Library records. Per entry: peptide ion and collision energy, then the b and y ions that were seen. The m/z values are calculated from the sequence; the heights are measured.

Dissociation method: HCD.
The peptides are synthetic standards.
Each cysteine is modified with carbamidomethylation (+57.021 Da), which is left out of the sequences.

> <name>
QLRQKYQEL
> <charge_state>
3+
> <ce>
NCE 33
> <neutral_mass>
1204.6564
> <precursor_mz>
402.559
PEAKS
1. [132.10, 75.00] "y1"
2. [242.15, 2.00] "b2"
3. [327.71, 3.00] "b5++"
4. [398.25, 18.01] "b3"
5. [409.24, 25.00] "b6++"
6. [473.27, 6.00] "b7++"
7. [482.76, 3.00] "y7++"
8. [526.31, 100.00] "b4"
9. [537.79, 4.00] "b8++"
10. [539.31, 2.00] "y8++"
11. [654.40, 12.00] "b5"
12. [817.47, 7.00] "b6"

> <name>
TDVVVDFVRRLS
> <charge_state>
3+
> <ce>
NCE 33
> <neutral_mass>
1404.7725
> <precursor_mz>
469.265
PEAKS
1. [106.05, 2.00] "y1"
2. [217.08, 29.00] "b2"
3. [316.15, 5.00] "b3"
4. [375.24, 1.00] "y3"
5. [389.24, 34.01] "y6++"
6. [446.75, 7.00] "y7++"
7. [496.29, 37.99] "y8++"
8. [545.82, 81.01] "y9++"
9. [595.36, 100.00] "y10++"
10. [652.87, 46.00] "y11++"

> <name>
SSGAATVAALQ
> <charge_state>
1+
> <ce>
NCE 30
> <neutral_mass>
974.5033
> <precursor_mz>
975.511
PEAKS
1. [147.08, 62.16] "y1"
2. [260.16, 78.37] "y2"
3. [374.17, 91.89] "b5"
4. [402.23, 35.13] "y4"
5. [475.21, 70.26] "b6"
6. [574.28, 94.58] "b7"
7. [645.32, 100.00] "b8"
8. [716.36, 94.58] "b9"

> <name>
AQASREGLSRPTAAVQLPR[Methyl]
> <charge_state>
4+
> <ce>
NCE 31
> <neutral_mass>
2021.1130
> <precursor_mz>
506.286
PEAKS
1. [189.13, 1.00] "y1"
2. [200.10, 8.00] "b2"
3. [286.19, 7.00] "y2"
4. [399.27, 6.00] "y3"
5. [527.33, 10.00] "y4"
6. [584.67, 11.00] "y16+++"
7. [605.36, 2.00] "y11++"
8. [608.35, 100.00] "y17+++"
9. [626.40, 1.00] "y5"
10. [651.03, 13.00] "y18+++"
11. [663.35, 4.00] "b13++"
12. [690.41, 2.00] "y13++"
13. [698.87, 18.01] "b14++"
14. [748.40, 7.00] "b15++"
15. [754.93, 2.00] "y14++"
16. [812.43, 3.00] "b16++"
17. [966.57, 1.00] "y9"

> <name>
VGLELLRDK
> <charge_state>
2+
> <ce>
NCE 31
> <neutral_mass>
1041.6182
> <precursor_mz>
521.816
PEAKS
1. [147.11, 10.00] "y1"
2. [157.10, 16.00] "b2"
3. [262.14, 6.00] "y2"
4. [270.18, 16.00] "b3"
5. [387.23, 10.00] "y6++"
6. [399.22, 14.00] "b4"
7. [418.24, 18.01] "y3"
8. [443.77, 49.00] "y7++"
9. [472.28, 89.01] "y8++"
10. [512.31, 5.00] "b5"
11. [531.32, 43.99] "y4"
12. [625.39, 2.00] "b6"
13. [644.41, 75.00] "y5"
14. [773.45, 100.00] "y6"
15. [781.49, 7.00] "b7"
16. [886.54, 21.00] "y7"
17. [896.52, 13.00] "b8"
18. [943.56, 77.98] "y8"

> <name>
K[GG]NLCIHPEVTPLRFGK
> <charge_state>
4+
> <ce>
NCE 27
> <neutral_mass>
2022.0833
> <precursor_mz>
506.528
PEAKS
1. [147.11, 7.00] "y1"
2. [204.13, 2.00] "y2"
3. [351.20, 6.00] "y3"
4. [357.19, 8.00] "b2"
5. [359.22, 29.00] "y6++"
6. [381.89, 56.01] "y10+++"
7. [409.75, 7.00] "y7++"
8. [427.58, 11.00] "y11+++"
9. [436.22, 1.00] "b10+++"
10. [440.73, 23.00] "b6++"
11. [459.28, 4.00] "y8++"
12. [465.27, 3.00] "y12+++"
13. [470.27, 7.00] "b3"
14. [518.61, 20.00] "y13+++"
15. [523.80, 5.00] "y9++"
16. [553.77, 17.00] "b8++"
17. [556.31, 60.01] "y14+++"
18. [558.30, 4.00] "b13+++"
19. [572.33, 100.00] "y10++"
20. [594.32, 26.00] "y15+++"
21. [603.31, 25.00] "b9++"
22. [607.33, 4.00] "b14+++"
23. [620.39, 6.00] "y5"
24. [626.33, 9.00] "b15+++"
25. [630.30, 4.00] "b4"
26. [640.86, 12.00] "y11++"
27. [653.83, 9.00] "b10++"
28. [697.40, 9.00] "y12++"
29. [717.44, 41.99] "y6"
30. [743.39, 9.00] "b5"
31. [777.42, 18.99] "y13++"
32. [818.49, 9.00] "y7"
33. [833.96, 5.00] "y14++"
34. [880.45, 8.00] "b6"
35. [890.98, 5.00] "y15++"
36. [917.56, 6.00] "y8"
37. [1046.60, 2.00] "y9"
38. [1143.65, 5.00] "y10"